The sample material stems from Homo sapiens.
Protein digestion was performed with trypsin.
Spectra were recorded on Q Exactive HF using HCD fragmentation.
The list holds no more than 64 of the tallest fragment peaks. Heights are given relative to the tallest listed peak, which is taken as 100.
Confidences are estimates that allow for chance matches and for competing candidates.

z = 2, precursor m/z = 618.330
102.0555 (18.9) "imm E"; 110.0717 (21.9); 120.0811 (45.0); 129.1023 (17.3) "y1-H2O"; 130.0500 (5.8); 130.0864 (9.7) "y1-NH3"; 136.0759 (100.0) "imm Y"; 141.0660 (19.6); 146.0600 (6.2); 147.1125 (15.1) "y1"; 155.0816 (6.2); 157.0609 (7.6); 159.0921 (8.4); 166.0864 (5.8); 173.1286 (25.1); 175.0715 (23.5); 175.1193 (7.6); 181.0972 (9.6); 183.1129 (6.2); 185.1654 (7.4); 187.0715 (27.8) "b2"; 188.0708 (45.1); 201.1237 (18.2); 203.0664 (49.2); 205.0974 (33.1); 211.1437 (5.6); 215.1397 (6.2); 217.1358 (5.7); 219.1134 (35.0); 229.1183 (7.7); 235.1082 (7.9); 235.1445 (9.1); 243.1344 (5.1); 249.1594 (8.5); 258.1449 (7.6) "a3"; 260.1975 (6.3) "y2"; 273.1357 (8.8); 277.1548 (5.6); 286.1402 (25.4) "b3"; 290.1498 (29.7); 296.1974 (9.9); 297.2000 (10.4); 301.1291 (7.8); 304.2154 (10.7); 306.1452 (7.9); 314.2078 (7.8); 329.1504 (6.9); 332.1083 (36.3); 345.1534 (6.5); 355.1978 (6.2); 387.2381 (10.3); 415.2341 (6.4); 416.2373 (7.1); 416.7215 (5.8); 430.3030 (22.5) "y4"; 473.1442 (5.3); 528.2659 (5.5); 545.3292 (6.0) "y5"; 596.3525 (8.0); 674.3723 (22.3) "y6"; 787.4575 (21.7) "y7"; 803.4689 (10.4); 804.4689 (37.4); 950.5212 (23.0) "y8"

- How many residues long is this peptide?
  11 residues long.

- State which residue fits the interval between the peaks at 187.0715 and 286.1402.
  Between the peaks lies a gap of 99.0687, matching valine (V), for which the residue mass is 99.0684.

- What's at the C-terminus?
  Residue: lysine (K).

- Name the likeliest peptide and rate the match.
  ADVYLEDGLIK
Conf.: 0.99
Competing matches: n/a

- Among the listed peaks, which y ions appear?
  y1, y2, y4, y5, y6, y7 and y8.

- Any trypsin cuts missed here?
  It has none.

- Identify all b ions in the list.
  b2 and b3.

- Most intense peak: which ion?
  m/z 136.0759: imm Y, the immonium ion of tyrosine.